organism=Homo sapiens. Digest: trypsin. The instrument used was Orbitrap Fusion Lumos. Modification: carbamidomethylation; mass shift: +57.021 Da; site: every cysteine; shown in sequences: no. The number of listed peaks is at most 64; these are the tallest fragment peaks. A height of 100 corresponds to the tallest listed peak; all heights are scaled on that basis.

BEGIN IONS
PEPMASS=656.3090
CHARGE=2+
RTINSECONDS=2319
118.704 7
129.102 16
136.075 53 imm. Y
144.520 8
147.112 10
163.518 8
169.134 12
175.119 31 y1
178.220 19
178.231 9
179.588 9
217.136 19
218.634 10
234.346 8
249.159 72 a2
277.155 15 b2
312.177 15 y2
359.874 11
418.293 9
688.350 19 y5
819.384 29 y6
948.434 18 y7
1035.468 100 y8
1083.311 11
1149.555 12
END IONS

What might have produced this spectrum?
YLSEMNYVHR
Confidence: 99%